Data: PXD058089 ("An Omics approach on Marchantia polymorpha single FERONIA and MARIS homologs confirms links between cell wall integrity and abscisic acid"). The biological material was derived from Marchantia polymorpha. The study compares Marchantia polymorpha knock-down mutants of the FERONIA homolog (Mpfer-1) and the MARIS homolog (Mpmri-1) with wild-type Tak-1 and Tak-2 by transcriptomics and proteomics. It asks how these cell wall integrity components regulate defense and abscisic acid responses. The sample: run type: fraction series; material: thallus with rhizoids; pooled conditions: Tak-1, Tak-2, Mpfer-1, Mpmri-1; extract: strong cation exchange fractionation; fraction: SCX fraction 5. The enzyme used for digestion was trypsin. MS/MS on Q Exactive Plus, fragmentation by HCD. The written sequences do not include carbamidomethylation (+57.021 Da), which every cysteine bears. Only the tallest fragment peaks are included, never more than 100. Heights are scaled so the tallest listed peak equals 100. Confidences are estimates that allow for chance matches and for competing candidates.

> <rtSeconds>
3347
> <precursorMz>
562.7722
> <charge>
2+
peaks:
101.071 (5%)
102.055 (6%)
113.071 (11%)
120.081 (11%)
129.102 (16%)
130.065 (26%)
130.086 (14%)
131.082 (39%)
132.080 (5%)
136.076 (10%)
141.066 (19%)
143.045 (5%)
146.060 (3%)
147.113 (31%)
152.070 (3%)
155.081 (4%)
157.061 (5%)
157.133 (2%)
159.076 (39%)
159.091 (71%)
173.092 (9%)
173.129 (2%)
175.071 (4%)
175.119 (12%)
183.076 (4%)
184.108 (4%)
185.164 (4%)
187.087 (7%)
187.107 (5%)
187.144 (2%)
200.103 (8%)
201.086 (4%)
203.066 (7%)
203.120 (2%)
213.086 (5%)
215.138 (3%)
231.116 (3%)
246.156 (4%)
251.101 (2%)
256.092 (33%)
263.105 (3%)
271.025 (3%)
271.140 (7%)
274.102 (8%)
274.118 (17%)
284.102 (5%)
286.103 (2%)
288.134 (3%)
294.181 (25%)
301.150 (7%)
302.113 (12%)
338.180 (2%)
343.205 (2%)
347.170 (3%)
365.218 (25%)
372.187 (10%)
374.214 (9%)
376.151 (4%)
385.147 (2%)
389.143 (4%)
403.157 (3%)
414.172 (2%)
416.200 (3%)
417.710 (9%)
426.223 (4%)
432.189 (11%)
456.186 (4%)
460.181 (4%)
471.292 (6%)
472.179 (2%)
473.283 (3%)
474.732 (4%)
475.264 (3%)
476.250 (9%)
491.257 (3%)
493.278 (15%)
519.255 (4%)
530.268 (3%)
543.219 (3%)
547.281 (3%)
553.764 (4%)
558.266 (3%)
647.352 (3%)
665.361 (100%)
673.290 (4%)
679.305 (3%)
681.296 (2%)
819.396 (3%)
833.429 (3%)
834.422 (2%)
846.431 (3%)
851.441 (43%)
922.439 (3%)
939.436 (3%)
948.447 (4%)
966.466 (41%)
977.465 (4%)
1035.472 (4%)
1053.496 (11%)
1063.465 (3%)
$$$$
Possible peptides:
- ASDWTAQAFK (confidence 0.99)
PTMs: none
Intensity explained: 74%
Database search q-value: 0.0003
Protein's organism: Marchantia polymorpha
Order not fixed by the main ion series: T5-A6
Fragment ions: 147.11 (y1), 294.18 (y2), 365.22 (y3), 493.28 (y4), 665.36 (y6), 851.44 (y7), 426.22 (y7^2+), 966.47 (y8), 1053.50 (y9), 159.08 (b2), 274.10 (b3), 460.18 (b4), 129.10 (y1-18), 130.09 (y1-17), 475.26 (y4-18), 476.25 (y4-17), 547.28 (y5-17), 647.35 (y6-18), 833.43 (y7-18), 417.71 (y7-17^2+), 948.45 (y8-18), 474.73 (y8-18^2+), 141.07 (b2-18), 256.09 (b3-18), 543.22 (b5-18), 131.08 (a2), 432.19 (a4), 553.76 (precursor-18^2+), 155.08 (internal TA-18), 173.09 (internal TA), 175.07 (internal SD-28), 200.10 (internal AQ), 203.07 (internal SD), 271.14 (internal AQA), 274.12 (internal DW-28), 288.13 (internal WT), 301.15 (internal TAQ), 302.11 (internal DW), 347.17 (internal QAF), 372.19 (internal TAQA), 389.14 (internal SDW), 101.07 (imm. Q), 120.08 (imm. F), 159.09 (imm. W)